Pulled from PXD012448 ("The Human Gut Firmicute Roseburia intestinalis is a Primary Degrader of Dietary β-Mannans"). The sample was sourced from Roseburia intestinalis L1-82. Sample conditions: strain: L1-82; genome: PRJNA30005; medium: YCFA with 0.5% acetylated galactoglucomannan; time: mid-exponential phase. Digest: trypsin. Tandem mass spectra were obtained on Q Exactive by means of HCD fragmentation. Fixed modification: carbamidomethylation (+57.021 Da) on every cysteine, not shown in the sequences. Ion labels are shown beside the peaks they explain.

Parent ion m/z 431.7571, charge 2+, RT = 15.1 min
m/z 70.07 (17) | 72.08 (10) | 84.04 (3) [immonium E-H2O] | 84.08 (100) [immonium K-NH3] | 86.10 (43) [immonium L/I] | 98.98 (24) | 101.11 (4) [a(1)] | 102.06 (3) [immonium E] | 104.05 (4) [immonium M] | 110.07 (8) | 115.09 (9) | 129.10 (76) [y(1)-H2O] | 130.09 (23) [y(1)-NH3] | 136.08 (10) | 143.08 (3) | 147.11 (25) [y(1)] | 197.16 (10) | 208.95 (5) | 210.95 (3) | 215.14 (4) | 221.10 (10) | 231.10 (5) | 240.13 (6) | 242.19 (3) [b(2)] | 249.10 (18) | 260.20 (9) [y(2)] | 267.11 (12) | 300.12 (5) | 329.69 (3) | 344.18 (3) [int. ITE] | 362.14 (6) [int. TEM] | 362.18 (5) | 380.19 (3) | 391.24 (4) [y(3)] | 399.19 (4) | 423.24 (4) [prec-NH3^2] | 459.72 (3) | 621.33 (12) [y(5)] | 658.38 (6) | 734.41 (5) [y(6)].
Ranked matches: {"KITEMLK": "confident, 99%"}
Modified residues: none
Precursor error: +0.3 ppm
Species: Roseburia intestinalis
Neutral mass: 861.500 Da
Stretches of unproven order: T3-E4